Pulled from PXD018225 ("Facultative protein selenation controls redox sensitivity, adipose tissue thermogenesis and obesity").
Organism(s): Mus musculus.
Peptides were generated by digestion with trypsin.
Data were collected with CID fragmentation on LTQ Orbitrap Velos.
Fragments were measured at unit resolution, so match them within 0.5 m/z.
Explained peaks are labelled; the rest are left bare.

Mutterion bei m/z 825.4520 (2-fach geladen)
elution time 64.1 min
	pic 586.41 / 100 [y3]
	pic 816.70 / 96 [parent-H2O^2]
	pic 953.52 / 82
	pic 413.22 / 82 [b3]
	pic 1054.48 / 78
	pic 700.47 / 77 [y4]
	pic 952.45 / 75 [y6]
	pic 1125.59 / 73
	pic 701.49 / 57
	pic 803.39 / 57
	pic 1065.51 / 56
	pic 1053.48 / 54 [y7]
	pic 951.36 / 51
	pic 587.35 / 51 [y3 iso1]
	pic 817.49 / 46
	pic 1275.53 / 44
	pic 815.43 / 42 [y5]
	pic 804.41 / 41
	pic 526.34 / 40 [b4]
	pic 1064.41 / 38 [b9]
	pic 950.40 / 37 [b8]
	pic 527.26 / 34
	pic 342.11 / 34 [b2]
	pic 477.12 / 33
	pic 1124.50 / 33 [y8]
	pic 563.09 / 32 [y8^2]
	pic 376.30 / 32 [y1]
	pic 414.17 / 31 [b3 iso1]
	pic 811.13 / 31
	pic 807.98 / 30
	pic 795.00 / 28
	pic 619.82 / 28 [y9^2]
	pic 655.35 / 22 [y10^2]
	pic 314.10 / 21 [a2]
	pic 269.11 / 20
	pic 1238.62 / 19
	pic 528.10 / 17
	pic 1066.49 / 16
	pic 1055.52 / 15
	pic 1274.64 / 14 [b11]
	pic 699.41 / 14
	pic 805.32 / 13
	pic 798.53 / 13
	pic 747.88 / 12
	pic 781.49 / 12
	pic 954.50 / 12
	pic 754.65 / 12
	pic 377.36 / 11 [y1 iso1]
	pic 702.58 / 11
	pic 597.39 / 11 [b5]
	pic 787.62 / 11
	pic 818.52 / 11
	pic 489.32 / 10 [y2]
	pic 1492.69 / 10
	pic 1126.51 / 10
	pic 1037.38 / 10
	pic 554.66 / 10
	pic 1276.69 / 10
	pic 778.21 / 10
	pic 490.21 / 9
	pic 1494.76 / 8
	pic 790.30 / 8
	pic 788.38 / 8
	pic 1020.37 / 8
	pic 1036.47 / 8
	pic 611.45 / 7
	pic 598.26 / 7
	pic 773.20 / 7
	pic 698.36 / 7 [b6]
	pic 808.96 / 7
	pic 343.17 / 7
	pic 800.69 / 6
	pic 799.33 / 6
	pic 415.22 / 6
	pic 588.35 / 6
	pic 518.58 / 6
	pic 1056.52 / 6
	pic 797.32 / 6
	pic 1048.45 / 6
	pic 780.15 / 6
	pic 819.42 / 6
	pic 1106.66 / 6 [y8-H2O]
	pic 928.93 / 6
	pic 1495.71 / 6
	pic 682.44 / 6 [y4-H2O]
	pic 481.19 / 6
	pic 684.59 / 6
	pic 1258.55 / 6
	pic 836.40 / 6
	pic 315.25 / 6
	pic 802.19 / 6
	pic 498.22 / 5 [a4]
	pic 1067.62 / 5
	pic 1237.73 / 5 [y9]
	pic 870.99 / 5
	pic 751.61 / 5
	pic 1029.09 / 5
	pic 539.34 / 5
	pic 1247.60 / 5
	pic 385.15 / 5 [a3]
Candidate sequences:
* C[+125.0477]LALATHDNPLK[+229.1629] - 99%
Modified residues: N-ethylmaleimide on C1 and a TMT 6/10/11-plex tag on K12; Molecular formula: C70[13C]4H121N18[15N]O21S; Precursor mass error: +5.1 ppm; Bonds covered: 10 of 11; Protein: Sarcoplasmic/endoplasmic reticulum calcium ATPase 2 (Atp2a2, O55143); Measured neutral mass: 1648.889 Da; Stretches of unproven order: C1-L2